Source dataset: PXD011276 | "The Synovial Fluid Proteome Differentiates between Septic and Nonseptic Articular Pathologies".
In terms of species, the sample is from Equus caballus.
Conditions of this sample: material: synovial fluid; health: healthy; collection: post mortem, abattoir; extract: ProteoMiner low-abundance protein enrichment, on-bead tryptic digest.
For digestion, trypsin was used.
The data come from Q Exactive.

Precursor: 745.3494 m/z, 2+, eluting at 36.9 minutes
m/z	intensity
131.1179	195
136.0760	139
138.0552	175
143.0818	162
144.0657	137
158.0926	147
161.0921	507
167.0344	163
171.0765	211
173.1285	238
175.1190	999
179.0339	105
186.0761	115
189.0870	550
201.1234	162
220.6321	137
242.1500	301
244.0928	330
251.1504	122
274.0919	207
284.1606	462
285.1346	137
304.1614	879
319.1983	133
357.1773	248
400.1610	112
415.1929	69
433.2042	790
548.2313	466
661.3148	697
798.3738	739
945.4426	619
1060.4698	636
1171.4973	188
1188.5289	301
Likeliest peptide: TSLQDFHLDEER 99%
Molecular formula: C63H96N18O24; Theoretical neutral mass: 1488.6845 Da; Intensity explained: 86%; Backbone bonds with an ion: 10 of 11; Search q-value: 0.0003
Marked peaks:
* 158.0926 = y1-NH3
* 161.0921 = a2
* 171.0765 = b2-H2O
* 173.1285 = int. SL-CO
* 175.1190 = y1
* 189.0870 = b2
* 201.1234 = int. SL
* 242.1500 = int. LQ
* 244.0928 = int. QD
* 251.1504 = int. HL
* 284.1606 = b3-H2O
* 285.1346 = int. FH
* 304.1614 = y2
* 357.1773 = int. LQD
* 400.1610 = int. DFH
* 415.1929 = b7++
* 433.2042 = y3
* 548.2313 = y4
* 661.3148 = y5
* 798.3738 = y6
* 945.4426 = y7
* 1060.4698 = y8
* 1171.4973 = y9-NH3
* 1188.5289 = y9